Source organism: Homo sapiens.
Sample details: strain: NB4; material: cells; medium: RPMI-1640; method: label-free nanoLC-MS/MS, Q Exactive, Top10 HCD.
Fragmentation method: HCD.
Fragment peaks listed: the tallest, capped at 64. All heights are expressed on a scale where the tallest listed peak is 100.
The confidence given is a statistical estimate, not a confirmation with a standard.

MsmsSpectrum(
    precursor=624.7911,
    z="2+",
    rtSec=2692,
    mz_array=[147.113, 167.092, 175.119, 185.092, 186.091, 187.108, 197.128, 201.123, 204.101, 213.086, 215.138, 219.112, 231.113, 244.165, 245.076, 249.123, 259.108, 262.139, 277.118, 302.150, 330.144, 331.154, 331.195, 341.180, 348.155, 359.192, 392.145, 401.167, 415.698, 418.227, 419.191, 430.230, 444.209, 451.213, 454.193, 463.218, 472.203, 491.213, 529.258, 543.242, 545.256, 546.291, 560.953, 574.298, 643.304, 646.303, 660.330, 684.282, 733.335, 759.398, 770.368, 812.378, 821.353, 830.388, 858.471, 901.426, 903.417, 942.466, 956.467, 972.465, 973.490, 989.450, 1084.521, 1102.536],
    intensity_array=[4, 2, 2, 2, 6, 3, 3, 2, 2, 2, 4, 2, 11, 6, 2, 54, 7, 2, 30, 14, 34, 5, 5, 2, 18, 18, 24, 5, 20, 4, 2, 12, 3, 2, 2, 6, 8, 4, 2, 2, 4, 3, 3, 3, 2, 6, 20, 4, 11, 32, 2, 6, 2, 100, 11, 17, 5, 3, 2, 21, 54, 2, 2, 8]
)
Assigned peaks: {"147.11": "y1", "185.09": "PS internal", "213.09": "PD internal", "219.11": "FA internal", "249.12": "a2", "259.11": "b2-H2O", "262.14": "y2", "277.12": "b2", "330.14": "b3-H2O", "341.18": "y3-H2O", "348.16": "b3", "359.19": "y3", "401.17": "PSTD internal", "415.70": "y8(2+)", "419.19": "b4", "430.23": "y4", "451.21": "y9(2+)", "472.20": "PSTDA internal", "545.26": "y5", "646.30": "y6", "733.34": "y7", "812.38": "y8-H2O", "830.39": "y8", "901.43": "y9", "972.47": "y10"}
Proposed sequence: EFAAPSTDAPDK [99%]
Mods: none
Precursor mass error: +0.5 ppm
Organism: Homo sapiens
Precursor neutral mass: 1247.568 Da